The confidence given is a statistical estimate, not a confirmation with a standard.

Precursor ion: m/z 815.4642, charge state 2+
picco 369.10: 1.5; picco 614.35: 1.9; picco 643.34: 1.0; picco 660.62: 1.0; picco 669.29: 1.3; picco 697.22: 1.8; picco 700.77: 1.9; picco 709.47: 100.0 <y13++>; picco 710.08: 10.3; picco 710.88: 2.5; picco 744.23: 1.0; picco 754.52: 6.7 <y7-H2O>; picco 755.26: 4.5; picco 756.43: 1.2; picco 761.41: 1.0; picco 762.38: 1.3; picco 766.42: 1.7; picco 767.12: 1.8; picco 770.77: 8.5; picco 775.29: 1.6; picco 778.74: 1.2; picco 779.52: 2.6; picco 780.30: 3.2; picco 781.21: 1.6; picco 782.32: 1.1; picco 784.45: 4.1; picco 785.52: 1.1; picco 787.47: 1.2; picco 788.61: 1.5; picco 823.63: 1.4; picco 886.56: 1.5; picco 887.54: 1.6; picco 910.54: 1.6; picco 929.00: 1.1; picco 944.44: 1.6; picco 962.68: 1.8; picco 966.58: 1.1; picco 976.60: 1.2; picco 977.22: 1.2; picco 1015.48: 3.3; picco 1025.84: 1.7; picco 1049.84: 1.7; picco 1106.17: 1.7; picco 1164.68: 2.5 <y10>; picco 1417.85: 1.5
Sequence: LVPGVDYNVNIISVK
Confidence in the match: highly likely
Modifications: none
Matched intensity: 56%
Neutral mass: 1628.914 Da
Order not fixed by the main ion series: L1-V2, P3-V5, D6-K15

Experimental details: Species sampled: Gallus gallus. Enzymatic digestion was performed using trypsin. The measurements were made on LTQ Orbitrap Velos. The fragment scans are low resolution (about ±0.5 m/z).